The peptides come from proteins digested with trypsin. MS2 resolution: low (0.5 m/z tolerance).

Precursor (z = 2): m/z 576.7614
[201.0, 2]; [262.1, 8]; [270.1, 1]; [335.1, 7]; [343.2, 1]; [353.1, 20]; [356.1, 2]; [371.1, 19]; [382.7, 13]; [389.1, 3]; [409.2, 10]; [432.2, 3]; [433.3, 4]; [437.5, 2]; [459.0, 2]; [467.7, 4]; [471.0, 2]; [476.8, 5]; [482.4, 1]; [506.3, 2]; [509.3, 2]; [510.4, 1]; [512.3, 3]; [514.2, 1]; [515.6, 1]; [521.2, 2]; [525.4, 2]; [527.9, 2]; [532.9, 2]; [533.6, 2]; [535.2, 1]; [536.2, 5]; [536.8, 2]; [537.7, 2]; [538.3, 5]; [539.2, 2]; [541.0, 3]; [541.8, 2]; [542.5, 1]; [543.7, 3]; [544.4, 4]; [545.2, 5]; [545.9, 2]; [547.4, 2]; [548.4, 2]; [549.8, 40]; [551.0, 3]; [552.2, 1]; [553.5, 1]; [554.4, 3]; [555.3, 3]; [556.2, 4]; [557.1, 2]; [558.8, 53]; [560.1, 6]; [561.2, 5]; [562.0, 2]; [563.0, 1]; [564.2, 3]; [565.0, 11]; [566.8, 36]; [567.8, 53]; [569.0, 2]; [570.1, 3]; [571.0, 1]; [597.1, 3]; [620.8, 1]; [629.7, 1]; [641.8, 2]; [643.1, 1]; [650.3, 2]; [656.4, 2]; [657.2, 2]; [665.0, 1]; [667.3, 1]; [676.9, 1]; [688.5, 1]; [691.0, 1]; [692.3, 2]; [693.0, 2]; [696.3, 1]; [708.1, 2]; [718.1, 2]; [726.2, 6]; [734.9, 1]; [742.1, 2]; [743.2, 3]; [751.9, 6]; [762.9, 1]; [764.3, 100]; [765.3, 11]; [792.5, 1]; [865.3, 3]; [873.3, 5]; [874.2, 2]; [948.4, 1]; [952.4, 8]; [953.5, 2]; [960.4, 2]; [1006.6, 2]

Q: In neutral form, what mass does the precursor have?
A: 1151.508 Da, calculated as (m/z − 1.00728) × 2.

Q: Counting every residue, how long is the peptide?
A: Residue count: 10.

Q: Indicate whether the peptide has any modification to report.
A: None to report.

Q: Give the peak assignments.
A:
| m/z | ion |
|---|---|
| 262.1 | y2+ |
| 371.1 | b4-H2O+ |
| 382.7 | y6++ |
| 389.1 | b4+ |
| 409.2 | y3+ |
| 433.3 | y7++ |
| 476.8 | y8++ |
| 512.3 | y9++ |
| 538.3 | y4+ |
| 539.2 | y4+ iso1 |
| 567.8 | parent-H2O++ |
| 650.3 | y5-NH3+ |
| 726.2 | b7-H2O+ |
| 764.3 | y6+ |
| 765.3 | y6+ iso1 |
| 865.3 | y7+ |
| 873.3 | b8-H2O+ |
| 874.2 | b8-H2O+ iso1 |
| 952.4 | y8+ |
| 953.5 | y8+ iso1 |
| 960.4 | b9-H2O+ |

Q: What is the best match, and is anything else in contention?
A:
#1 EASTPEEFSR (very high, 99%)

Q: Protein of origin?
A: Citron rho-interacting kinase (Cit, E9PSL7, Rattus norvegicus), residues 1368 to 1377.